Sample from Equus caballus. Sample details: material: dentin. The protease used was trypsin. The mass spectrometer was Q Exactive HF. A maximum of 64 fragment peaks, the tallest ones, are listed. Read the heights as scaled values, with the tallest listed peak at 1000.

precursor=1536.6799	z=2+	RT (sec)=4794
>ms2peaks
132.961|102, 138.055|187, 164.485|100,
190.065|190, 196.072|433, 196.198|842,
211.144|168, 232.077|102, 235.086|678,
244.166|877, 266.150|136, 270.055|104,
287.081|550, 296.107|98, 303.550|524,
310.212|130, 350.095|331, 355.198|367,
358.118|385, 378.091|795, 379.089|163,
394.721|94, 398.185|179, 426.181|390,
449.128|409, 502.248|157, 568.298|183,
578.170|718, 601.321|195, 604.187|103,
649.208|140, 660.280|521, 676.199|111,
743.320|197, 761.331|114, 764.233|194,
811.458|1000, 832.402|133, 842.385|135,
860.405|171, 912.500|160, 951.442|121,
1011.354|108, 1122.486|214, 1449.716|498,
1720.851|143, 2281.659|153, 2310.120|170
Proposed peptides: {"(cam)-C(cam)C(cam)AEADPPAC(cam)YATVFDQFTPLVEEPK": "40%"}
Precursor neutral mass: 3071.345 Da
Annotation: {"811.458": "y7", "244.166": "y2", "378.091": "b2", "578.170": "b4", "660.280": "internal PPAC(cam)YA", "1449.716": "y12", "449.128": "b3", "426.181": "internal PPAC(cam)", "355.198": "y3-H2O", "350.095": "a2", "601.321": "y5", "764.233": "b6", "190.065": "a1", "568.298": "internal PLVEE", "211.144": "internal PL", "912.500": "y8", "502.248": "y4", "649.208": "b5", "266.150": "internal PPA", "310.212": "internal PLV", "232.077": "internal C(cam)A"}